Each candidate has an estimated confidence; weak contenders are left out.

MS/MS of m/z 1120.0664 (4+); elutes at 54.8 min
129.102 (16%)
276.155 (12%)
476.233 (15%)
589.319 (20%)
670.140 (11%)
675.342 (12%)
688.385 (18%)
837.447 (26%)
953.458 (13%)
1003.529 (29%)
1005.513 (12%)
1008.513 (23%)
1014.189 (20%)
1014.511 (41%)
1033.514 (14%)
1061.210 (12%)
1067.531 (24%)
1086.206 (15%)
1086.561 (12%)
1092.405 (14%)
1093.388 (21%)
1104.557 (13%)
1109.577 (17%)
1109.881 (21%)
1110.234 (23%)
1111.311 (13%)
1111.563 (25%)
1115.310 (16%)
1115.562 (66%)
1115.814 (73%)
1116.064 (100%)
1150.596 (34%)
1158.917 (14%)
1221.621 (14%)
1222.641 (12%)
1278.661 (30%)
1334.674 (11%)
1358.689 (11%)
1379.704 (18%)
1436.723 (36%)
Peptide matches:
1) ENGESSSSWKKQAEDIKKIFEFKETLGTGAFSEVVLAEEK as its M+1 isotope (possible, 60%)
2) EN[Deamidated]GESSSSWKKQAEDIKKIFEFKETLGTGAFSEVVLAEEK (unlikely, 25%)
Either deamidation, or the instrument picked a heavier isotope.
Observed mass: 4476.236 Da (M+1 peak)
Ions assigned (first sequence): y1-H2O+ 129.102, y2+ 276.155, y4+ 476.233, y5+ 589.319, y6+ 688.385, y9+ 1003.529, b26+++ 1014.189, prec-H2O++++ 1115.310, prec-NH3++++ 1115.562, prec-NH3++++ 13C 1115.814, prec-NH3++++ 13C2 1116.064, y10+ 1150.596, y11+ 1221.621, y22++ 1222.641, y12+ 1278.661, y13+ 1379.704, y14+ 1436.723

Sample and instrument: Derived from Homo sapiens. Enzymatic digestion was performed using trypsin. Fragmentation technique: HCD.